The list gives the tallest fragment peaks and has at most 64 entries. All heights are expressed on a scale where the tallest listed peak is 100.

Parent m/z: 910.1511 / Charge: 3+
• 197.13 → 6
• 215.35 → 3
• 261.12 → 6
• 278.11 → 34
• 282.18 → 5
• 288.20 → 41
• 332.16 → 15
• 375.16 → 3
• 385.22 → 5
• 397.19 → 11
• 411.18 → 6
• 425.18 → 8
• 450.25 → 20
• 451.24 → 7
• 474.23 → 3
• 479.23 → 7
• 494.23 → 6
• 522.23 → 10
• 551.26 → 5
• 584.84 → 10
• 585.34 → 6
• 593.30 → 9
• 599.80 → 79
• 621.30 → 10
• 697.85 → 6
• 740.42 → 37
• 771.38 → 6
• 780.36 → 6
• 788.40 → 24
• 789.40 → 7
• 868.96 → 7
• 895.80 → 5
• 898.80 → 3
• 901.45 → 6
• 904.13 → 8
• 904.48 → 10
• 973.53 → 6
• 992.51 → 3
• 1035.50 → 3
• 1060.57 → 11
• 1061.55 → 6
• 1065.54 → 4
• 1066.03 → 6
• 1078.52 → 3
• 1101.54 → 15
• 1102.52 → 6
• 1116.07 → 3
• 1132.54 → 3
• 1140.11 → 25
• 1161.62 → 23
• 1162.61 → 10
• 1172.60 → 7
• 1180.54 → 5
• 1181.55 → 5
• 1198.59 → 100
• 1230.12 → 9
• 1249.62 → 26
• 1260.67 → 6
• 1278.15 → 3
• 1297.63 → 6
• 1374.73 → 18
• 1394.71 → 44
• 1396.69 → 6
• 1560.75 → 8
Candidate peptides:
1. LRDLTGATLARPVDAGELVSGADFAGR, highly likely, 90%
PTMs: none
Calculated mass: 2727.4304 Da
Explained intensity: 23%
Cleavages seen: 9 of 26
Protein match: SAF domain-containing protein (FRAAL1311, Q0RR50)
Location: 100-126
Species: Frankia alni
Order not shown by the fragments: L1-R2, G6-R11, P12-D14, A15-E17, L18-V19, S20-D23, F24-R27
Annotation:
• 197.13 → 6 none
• 215.35 → 3 none
• 261.12 → 6 none
• 278.11 → 34 none
• 282.18 → 5 none
• 288.20 → 41 none
• 332.16 → 15 none
• 375.16 → 3 none
• 385.22 → 5 b3+
• 397.19 → 11 none
• 411.18 → 6 none
• 425.18 → 8 none
• 450.25 → 20 y4+
• 451.24 → 7 none
• 474.23 → 3 none
• 479.23 → 7 none
• 494.23 → 6 none
• 522.23 → 10 none
• 551.26 → 5 none
• 584.84 → 10 b11++
• 585.34 → 6 none
• 593.30 → 9 none
• 599.80 → 79 none
• 621.30 → 10 none
• 697.85 → 6 none
• 740.42 → 37 b14++
• 771.38 → 6 none
• 780.36 → 6 y8+
• 788.40 → 24 none
• 789.40 → 7 none
• 868.96 → 7 b17++
• 895.80 → 5 none
• 898.80 → 3 none
• 901.45 → 6 none
• 904.13 → 8 precursor-H2O+++
• 904.48 → 10 precursor-NH3+++
• 973.53 → 6 none
• 992.51 → 3 y10+
• 1035.50 → 3 none
• 1060.57 → 11 none
• 1061.55 → 6 none
• 1065.54 → 4 y22++
• 1066.03 → 6 none
• 1078.52 → 3 none
• 1101.54 → 15 none
• 1102.52 → 6 none
• 1116.07 → 3 y23++
• 1132.54 → 3 none
• 1140.11 → 25 b23++
• 1161.62 → 23 none
• 1162.61 → 10 none
• 1172.60 → 7 y24++
• 1180.54 → 5 none
• 1181.55 → 5 none
• 1198.59 → 100 none
• 1230.12 → 9 y25++
• 1249.62 → 26 y13+
• 1260.67 → 6 none
• 1278.15 → 3 none
• 1297.63 → 6 none
• 1374.73 → 18 none
• 1394.71 → 44 none
• 1396.69 → 6 none
• 1560.75 → 8 y16+
Another precursor seems to contribute: GGYFPVPPTDHFTDLR [z=2] - b3+ = 278.11; y2+ = 288.20; b4+ = 425.18; b5+ = 522.23; y6+ = 788.40

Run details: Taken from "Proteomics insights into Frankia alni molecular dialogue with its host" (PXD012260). Biological source: Frankia alni ACN14a. Conditions of this sample: strain: ACN14a. For digestion, trypsin was used. The measurements were made on Q Exactive.